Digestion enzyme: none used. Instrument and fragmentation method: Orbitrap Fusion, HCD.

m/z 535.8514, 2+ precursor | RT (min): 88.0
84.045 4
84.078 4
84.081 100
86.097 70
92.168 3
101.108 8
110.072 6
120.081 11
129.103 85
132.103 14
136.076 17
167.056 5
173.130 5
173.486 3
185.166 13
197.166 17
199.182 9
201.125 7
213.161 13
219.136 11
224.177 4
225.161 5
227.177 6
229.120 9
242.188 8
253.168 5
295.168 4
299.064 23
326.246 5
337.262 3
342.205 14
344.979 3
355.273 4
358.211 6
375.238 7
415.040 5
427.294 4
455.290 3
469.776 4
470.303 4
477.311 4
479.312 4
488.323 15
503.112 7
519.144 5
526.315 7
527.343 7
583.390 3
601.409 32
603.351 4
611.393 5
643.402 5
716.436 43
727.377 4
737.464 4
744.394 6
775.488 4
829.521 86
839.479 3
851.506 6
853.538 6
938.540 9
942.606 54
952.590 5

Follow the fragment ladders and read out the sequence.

Precursor neutral mass is 1069.688 Da (m/z 535.8514, charge state 2+).

Beginning at water plus a proton (19.018), read the y ions from the C-terminus:
y1 132.103: +113.085 = L/I
y(n) 488.323: +356.220 = a gap that this step does not resolve
y(n) 601.409: +113.086 = L/I
y(n) 716.436: +115.027 = D
y(n) 829.521: +113.085 = L/I
y(n) 942.606: +113.085 = L/I
Difference between MH+ and the last y ion: 128.09 = K

b series from the N-terminal end, starting value H+ (1.007):
b2 242.188: +241.181 = a gap that fits K + L/I (order open)
b3 355.273: +113.085 = L/I
b4 470.303: +115.030 = D
b5 583.390: +113.087 = L/I

These singly charged ions give only part of the sequence: KLLDL(356.220 Da)L. Mass does not tell L from I, so L stands for either.

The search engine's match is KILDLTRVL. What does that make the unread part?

TRV accounts for the 356.220 gap (calc. 356.217).
Its calculated mass is 1069.686 Da, and the precursor gives 1069.688.

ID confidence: 99%
Annotation: y1 = 132.103; y4 = 488.323; y5 = 601.409; y6 = 716.436; y7 = 829.521; y8 = 942.606; b2 = 242.188; b3 = 355.273; b4 = 470.303; b5 = 583.390; b2-H2O = 224.177; b2-NH3 = 225.161; b3-H2O = 337.262; a1 = 101.108; parent-NH3²⁺ = 527.343; IL-CO internal = 199.182; LD-CO internal = 201.125; IL internal = 227.177; LD internal = 229.120; ILD internal = 342.205; ILDL internal = 455.290; imm(K-NH3) = 84.081; imm(L/I) = 86.097
Likely co-fragmented peptide: VLLGPSGLNSI/2 at m/z 535.32, with b2 = 213.161; y2 = 219.136; b3 = 326.246; b8 = 737.464; y8 = 744.394; b9 = 851.506; b10 = 938.540